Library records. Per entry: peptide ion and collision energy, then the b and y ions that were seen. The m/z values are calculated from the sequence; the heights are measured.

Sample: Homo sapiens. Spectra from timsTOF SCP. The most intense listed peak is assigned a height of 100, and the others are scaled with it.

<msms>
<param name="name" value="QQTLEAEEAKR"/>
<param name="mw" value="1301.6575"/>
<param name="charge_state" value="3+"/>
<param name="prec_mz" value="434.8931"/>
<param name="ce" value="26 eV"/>
<peak_mz>257.124 303.214 352.190 374.251 416.712 471.256 473.254 503.294 523.777 587.807 600.299 632.336 671.336 703.373 832.416 945.500</peak_mz>
<ab>33 48 62 10 67 34 47 99 100 35 49 47 20 84 42 32</ab>
<annotation>"b2" "y2" "y6^2+" "y3" "y7^2+" "b4" "y8^2+" "y4" "y9^2+" "y10^2+" "b5" "y5" "b6" "y6" "y7" "y8"</annotation>
</msms>

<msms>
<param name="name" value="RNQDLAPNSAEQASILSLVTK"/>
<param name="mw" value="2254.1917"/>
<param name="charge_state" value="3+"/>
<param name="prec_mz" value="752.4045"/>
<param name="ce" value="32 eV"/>
<peak_mz>347.229 349.683 399.210 455.230 460.313 466.295 498.746 514.237 530.324 534.265 547.345 594.845 598.786 627.321 660.429 662.816 698.334 698.358 730.901 741.850 773.513 779.428 798.392 814.946 854.934 860.545 898.450 909.454 931.582 954.992 996.486 1059.641 1067.523 1188.683 1196.565 1259.721</peak_mz>
<ab>14 27 25 37 22 22 31 12 27 15 32 40 43 67 68 27 48 100 43 20 46 60 22 20 23 76 14 33 29 24 9 29 37 17 45 10</ab>
<annotation>"y3" "b6^2+" "b3" "b8^2+" "y4" "y9^2+" "b9^2+" "b4" "y10^2+" "b10^2+" "y5" "y11^2+" "b11^2+" "b5" "y6" "b12^2+" "b13^2+" "b6" "y14^2+" "b14^2+" "y7" "y15^2+" "b15^2+" "y16^2+" "b16^2+" "y8" "b17^2+" "b8" "y9" "b18^2+" "b9" "y10" "b10" "y11" "b11" "y12"</annotation>
</msms>

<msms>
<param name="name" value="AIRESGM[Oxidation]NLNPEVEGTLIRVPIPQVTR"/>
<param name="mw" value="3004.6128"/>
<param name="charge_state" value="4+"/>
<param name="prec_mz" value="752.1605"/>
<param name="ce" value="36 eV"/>
<peak_mz>470.272 614.326 761.361 839.504 875.404 952.552 988.488</peak_mz>
<ab>46 42 28 95 57 100 8</ab>
<annotation>"b4" "b6" "b7" "y15^2+" "b8" "y17^2+" "b9"</annotation>
</msms>

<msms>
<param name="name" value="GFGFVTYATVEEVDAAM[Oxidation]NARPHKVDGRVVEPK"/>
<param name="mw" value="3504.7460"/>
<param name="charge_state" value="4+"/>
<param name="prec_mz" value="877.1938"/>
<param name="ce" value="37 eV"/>
<peak_mz>244.166 262.119 409.187 508.255 609.303 772.366 843.404 851.479 924.997 1053.547</peak_mz>
<ab>24 36 31 64 65 41 72 100 14 53</ab>
<annotation>"y2" "b3" "b4" "b5" "b6" "b7" "b8" "y15^2+" "y16^2+" "y19^2+"</annotation>
</msms>

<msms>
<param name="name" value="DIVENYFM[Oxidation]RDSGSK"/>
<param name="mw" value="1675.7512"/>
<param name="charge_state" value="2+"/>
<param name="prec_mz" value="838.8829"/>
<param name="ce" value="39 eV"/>
<peak_mz>229.118 291.166 328.187 378.198 457.229 493.225 571.272 649.326 881.404 943.430 1028.439</peak_mz>
<ab>32 12 28 44 29 32 20 51 8 100 29</ab>
<annotation>"b2" "y3" "b3" "y4" "b4" "y5" "b5" "y6" "b7" "y8" "b8"</annotation>
</msms>

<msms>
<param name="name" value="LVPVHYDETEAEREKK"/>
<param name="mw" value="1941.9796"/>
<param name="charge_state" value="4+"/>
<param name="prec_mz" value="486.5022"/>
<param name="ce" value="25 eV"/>
<peak_mz>560.286 560.352 689.394 699.331 760.431 767.860 817.394 990.521 1397.654</peak_mz>
<ab>66 50 47 75 91 100 49 63 29</ab>
<annotation>"y9^2+" "y4" "y5" "y11^2+" "y6" "y12^2+" "y13^2+" "y8" "y11"</annotation>
</msms>